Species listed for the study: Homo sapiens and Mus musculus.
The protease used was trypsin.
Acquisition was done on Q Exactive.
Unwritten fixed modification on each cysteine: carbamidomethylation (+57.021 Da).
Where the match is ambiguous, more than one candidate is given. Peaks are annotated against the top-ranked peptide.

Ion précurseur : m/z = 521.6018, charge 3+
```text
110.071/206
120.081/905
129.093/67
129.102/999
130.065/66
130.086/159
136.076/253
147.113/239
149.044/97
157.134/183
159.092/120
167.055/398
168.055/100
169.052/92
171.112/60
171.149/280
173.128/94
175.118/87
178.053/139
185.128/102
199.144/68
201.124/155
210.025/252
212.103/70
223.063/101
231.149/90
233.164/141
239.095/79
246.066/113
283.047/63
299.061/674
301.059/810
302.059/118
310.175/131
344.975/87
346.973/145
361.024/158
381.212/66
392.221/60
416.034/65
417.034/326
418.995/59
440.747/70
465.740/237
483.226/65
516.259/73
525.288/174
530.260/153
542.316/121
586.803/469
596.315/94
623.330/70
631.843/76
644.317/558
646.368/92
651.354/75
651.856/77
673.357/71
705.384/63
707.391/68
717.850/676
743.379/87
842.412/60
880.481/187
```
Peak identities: 120.081 is immonium F | 159.092 is immonium W | 175.118 is y1 | 465.740 is y8^2+ | 525.288 is y5-17 | 530.260 is y9^2+ | 542.316 is y5 | 586.803 is y10^2+ | 644.317 is y11^2+ | 673.357 is y6 | 717.850 is y12^2+ | 842.412 is y7-17
Suggested sequence: KFDIEAWMPGRGR (confidence 99%)
Mass error: +0.8 ppm
Bonds covered: 8 of 12
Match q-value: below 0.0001
Measured neutral mass: 1561.784 Da